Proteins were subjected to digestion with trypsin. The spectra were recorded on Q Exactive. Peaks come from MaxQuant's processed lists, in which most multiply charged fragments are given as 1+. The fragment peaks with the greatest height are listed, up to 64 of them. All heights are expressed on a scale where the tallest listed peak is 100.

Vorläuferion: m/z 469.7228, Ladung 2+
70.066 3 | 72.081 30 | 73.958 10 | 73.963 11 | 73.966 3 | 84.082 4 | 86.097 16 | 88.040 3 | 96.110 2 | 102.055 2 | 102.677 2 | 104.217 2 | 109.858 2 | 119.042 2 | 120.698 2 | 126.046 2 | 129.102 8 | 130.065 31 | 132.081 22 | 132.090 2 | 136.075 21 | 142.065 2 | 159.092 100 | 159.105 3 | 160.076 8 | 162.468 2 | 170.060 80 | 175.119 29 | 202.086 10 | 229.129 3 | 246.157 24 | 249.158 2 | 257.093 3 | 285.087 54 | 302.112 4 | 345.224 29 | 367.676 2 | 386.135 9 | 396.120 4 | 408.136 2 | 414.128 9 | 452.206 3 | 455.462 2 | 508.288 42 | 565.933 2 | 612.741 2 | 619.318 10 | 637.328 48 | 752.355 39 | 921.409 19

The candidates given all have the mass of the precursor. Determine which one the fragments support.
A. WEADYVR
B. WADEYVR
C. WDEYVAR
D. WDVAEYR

C - WDEYVAR.

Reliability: 99%
Assigned peaks:
m/z 72.081: imm V
m/z 88.040: imm D
m/z 102.055: imm E
m/z 136.075: imm Y
m/z 159.092: imm W
m/z 175.119: y1
m/z 229.129: y2-NH3
m/z 246.157: y2
m/z 302.112: b2
m/z 345.224: y3
m/z 367.676: y6-H2O²⁺
m/z 508.288: y4
m/z 619.318: y5-H2O
m/z 637.328: y5
m/z 752.355: y6